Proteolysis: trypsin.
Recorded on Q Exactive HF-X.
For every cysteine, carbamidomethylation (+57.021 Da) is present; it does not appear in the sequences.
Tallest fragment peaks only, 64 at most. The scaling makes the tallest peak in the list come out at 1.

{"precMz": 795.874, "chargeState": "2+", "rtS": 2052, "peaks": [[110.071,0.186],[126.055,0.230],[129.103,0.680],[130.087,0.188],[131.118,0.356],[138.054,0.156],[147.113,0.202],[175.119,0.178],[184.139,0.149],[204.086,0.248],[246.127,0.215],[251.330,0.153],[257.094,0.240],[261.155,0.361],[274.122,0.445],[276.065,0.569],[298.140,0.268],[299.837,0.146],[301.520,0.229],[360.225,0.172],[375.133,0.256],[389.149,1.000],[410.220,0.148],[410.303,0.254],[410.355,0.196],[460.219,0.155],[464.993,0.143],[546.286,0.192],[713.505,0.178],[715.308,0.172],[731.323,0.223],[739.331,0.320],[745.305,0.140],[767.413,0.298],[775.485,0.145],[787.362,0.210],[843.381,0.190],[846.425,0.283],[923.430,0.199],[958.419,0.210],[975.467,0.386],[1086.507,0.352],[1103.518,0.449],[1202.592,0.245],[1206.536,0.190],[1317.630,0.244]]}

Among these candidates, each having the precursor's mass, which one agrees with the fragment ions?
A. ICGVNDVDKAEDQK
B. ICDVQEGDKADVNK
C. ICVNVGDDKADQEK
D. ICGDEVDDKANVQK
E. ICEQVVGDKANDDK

B, sequence ICDVQEGDKADVNK.

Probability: 0.99
Fragment matches: {"y1-H2O": 129.103, "y1-NH3": 130.087, "y1": 147.113, "a2": 246.127, "y2": 261.155, "b2": 274.122, "internal-CD": 276.065, "y3": 360.225, "internal-CDV": 375.133, "b3": 389.149, "y5": 546.286, "y13++": 739.331, "b6": 745.305, "p-NH3++": 787.362, "y8": 846.425, "y9": 975.467, "y10-NH3": 1086.507, "y10": 1103.518, "y11": 1202.592, "y12": 1317.630}